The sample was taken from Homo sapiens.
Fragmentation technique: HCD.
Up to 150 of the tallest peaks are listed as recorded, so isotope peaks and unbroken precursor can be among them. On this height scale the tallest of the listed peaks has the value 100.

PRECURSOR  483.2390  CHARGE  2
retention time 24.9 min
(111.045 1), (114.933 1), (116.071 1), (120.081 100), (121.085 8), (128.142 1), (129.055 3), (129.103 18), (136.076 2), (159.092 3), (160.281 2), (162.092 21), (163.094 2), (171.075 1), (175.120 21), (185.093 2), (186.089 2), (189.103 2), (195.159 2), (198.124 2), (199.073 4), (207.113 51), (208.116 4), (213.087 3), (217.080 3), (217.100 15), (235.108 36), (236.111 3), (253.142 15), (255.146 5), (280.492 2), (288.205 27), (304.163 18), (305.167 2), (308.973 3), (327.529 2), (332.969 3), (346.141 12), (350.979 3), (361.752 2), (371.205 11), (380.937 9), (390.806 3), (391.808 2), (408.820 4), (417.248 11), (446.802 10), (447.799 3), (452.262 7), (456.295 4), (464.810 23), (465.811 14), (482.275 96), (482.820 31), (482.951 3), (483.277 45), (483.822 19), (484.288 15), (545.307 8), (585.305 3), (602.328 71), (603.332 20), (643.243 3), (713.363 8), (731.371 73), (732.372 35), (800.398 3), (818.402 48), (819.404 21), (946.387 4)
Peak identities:
| m/z | ion |
|---|---|
| 120.081 | immonium F |
| 121.085 | immonium F M+1 |
| 175.120 | y1 |
| 186.089 | int(GQ) |
| 207.113 | a2 |
| 208.116 | a2 M+1 |
| 217.100 | b2-H2O |
| 235.108 | b2 |
| 236.111 | b2 M+1 |
| 288.205 | y2 |
| 346.141 | b3-H2O |
| 417.248 | y3 |
| 545.307 | y4 |
| 585.305 | y5-NH3 |
| 602.328 | y5 |
| 603.332 | y5 M+1 |
| 713.363 | y6-H2O |
| 731.371 | y6 |
| 732.372 | y6 M+1 |
| 800.398 | y7-H2O |
| 818.402 | y7 |
| 819.404 | y7 M+1 |
Ranking:
  FSEGQELR (confidence 99%)
Chemical formula: C41H64N12O15
Calculated monoisotopic mass: 964.4614 Da
Error: +2.1 ppm
Intensity explained: 57%
From protein: E3 ubiquitin-protein ligase RNF43 (RNF43, Q68DV7)
Protein positions: 279-286